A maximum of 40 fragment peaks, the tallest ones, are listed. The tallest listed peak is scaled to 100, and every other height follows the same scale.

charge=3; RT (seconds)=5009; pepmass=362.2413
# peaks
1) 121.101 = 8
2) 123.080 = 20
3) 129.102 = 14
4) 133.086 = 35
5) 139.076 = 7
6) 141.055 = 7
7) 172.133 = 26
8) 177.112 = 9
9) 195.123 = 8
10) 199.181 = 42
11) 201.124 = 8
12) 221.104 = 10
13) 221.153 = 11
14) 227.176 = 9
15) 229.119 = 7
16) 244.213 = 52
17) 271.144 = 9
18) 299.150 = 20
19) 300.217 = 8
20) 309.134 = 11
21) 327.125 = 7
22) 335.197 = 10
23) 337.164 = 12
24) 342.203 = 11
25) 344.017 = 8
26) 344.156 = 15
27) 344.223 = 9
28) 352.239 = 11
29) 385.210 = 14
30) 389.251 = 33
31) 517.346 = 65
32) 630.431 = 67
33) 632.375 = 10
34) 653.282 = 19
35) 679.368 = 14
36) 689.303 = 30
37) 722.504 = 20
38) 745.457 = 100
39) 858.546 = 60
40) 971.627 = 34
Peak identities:
389.251,y3 +TRL
517.346,y4 +K
630.431,y5 +I
745.457,y6 +D
858.546,y7 +L
971.627,y8 +L
227.176,b2 +IL
199.181,a2
201.124,int(LD-CO)
229.119,int(LD)
342.203,int(LLD)
Top hit: ILLDIKTRL
How sure: 99%
Runners-up: nothing close
Molecular formula: C50H93N13O13
Error: +0.5 ppm
Share of listed intensity explained: 50%
Bonds covered: 6 of 8
Order not fixed by the main ion series: T7-L9

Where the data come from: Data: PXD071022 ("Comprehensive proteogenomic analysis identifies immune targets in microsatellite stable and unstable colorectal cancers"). Sample species: Homo sapiens. The sample: material: primary tumor tissue (colon); clinical group: colorectal signet ring cell carcinoma; extract: HLA class I peptides (W6/32 immunoprecipitation). Digestion: none; peptides measured without protease treatment. The peptides were measured on Orbitrap Ascend.